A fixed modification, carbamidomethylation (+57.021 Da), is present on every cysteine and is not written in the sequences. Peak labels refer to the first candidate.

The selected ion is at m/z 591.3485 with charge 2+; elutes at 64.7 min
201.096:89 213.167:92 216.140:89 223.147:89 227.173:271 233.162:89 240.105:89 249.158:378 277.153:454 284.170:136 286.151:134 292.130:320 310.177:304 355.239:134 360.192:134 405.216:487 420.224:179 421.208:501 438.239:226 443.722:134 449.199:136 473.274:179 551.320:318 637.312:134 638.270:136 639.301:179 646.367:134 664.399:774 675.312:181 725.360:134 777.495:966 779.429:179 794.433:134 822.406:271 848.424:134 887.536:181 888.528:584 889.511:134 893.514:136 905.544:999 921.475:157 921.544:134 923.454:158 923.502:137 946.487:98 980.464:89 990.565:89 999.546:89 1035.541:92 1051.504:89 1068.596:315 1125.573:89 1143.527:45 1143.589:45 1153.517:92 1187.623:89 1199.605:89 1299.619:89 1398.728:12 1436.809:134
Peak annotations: 310.177 [y2 +YK], 438.239 [y3 +Q], 551.320 [y4 +L], 664.399 [y5 +L], 777.495 [y6 +L], 905.544 [y7 +Q], 1068.596 [y8 +Y], 277.153 [b2 +LY], 405.216 [b3 +Q], 420.224 [y3-H2O], 421.208 [y3-NH3], 888.528 [y7-NH3], 249.158 [a2], 292.130 [YQ internal]
Plausible peptides:
1. LYQLLLQYK | near certain
Calculated monoisotopic mass: 1180.6856 Da | Error: -2.7 ppm | Intensity explained: 54% | Bond coverage: 7 of 8

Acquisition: The sample derives from Oncorhynchus mykiss. The sample: material: posterior intestinal mucosa; treatment: Yersinia ruckeri biotype 1 (CSF007-82) bath exposure; time: 3 days post exposure; extract: FASP tryptic digest. Proteins were digested with trypsin. The measurements were made on TripleTOF 5600.